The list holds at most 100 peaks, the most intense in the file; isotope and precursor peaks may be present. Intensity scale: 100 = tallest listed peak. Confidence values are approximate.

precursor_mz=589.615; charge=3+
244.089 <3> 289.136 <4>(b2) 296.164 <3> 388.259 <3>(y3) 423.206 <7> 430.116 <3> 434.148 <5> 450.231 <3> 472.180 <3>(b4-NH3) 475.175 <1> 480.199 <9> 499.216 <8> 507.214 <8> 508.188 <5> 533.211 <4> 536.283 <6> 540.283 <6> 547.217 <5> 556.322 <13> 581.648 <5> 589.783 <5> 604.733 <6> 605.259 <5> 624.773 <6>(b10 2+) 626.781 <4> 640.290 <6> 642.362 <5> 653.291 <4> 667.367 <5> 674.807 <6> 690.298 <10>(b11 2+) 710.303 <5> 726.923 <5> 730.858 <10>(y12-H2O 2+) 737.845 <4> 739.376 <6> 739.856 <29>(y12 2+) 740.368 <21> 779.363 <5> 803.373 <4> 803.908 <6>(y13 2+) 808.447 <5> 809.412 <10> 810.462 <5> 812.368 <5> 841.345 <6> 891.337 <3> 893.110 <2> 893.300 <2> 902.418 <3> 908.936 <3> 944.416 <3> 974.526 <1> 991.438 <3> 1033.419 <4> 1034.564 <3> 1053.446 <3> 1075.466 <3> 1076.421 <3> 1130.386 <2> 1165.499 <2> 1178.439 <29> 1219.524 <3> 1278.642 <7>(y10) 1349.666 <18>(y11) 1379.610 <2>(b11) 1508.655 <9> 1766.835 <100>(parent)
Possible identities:
1. C[+57.0215]KEAENSRLC[+57.0215]MQIK [high]
Modified residues: carbamidomethylation on C1 and carbamidomethylation on C10
Formula: C70H123N23O24S3
Calculated mass: 1765.8273 Da
Share of listed intensity explained: 40%
Bonds covered: 6 of 13
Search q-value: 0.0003
Precursor neutral mass: 1765.823 Da

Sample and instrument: Organism(s): Mus musculus. Sample details: material: sperm from caudal epididymis; time: 8 weeks old; multiplexed genotypes: Tmem232 knockout and wild type. The digest was prepared with trypsin. Measurements were performed with timsTOF Pro as the instrument. These are deconvoluted peaks, so an ion of higher charge, the precursor included, can appear at its 1+ m/z.